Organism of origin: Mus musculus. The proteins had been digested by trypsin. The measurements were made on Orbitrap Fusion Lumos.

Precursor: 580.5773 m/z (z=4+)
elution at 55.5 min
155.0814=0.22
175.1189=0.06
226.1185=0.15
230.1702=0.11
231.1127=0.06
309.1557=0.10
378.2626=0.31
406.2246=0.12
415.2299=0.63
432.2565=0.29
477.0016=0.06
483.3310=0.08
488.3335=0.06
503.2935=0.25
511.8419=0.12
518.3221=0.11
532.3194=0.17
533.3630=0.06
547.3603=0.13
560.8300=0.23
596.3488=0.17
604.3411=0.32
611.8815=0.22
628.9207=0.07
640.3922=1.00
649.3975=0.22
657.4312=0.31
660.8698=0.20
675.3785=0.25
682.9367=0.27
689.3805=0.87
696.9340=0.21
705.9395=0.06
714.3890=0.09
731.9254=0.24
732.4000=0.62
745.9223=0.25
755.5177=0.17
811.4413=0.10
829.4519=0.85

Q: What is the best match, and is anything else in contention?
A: (tmt)-VK(tmt)S(ph)PLGAEGIPGATAGLSR (secure)

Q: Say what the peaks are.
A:
640.39  b9-H3PO4^2
689.38  b9^2
829.45  y9
415.23  y9^2
732.40  y8
604.34  y6
378.26  b3-H3PO4^2
432.26  y4
745.92  b10^2
503.29  y5
675.38  y7
560.83  b6^2
611.88  b8-H3PO4^2
155.08  internal PG
696.93  b10-H3PO4^2
660.87  b8^2
596.35  b7^2
532.32  b5^2
755.52  b3-H3PO4
226.12  internal PGA
547.36  b7-H3PO4^2
406.22  y9-H2O^2
511.84  b6-H3PO4^2
230.17  cleaved tag
811.44  y9-H2O
714.39  y8-H2O
483.33  b5-H3PO4^2
175.12  y1

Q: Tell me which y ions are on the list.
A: y1, y4, y5, y6, y7, y8 and y9.

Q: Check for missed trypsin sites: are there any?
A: Number missed: 1, directly after K2.

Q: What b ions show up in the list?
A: b5, b6, b7, b8, b9 and b10.

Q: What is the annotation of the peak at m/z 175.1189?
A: m/z 175.1189 is assigned as y1, that is, the last residue (R), charge 1+.